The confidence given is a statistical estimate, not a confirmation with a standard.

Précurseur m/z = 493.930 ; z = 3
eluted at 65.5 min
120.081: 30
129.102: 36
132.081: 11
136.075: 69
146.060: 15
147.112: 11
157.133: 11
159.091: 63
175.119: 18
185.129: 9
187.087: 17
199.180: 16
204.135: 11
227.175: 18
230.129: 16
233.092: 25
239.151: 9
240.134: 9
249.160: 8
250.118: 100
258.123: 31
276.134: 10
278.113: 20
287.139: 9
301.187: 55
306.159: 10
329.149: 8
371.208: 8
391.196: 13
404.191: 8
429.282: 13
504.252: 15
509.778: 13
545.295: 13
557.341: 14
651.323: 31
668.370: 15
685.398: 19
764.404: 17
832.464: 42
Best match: NYLAWFQQKPGK 99%
Modified residues: none
Elemental formula: C71H102N18O17
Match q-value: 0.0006
Neutral mass: 1478.768 Da
Specificity: one end was not made by the enzyme
Identified fragments:
ion	m/z
F immonium	120.081
y1-H2O	129.102
Y immonium	136.075
y1	147.112
int LA-CO	157.133
W immonium	159.091
int LA	185.129
y2	204.135
int AW-CO	230.129
a2	250.118
int AW	258.123
int FQ	276.134
b2	278.113
y3	301.187
int LAW	371.208
b3	391.196
int FQQ	404.191
y4	429.282
y8 2+	509.778
y9 2+	545.295
y5	557.341
y6-NH3	668.370
y6	685.398
y7	832.464

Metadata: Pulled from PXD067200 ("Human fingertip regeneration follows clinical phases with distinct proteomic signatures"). Source species: Homo sapiens. Recorded for this sample: material: wound fluid; clinical group: fingertip amputation wound; treatment: silicone finger cap. Digestion was done with trypsin. The instrument in this experiment was Q Exactive HF.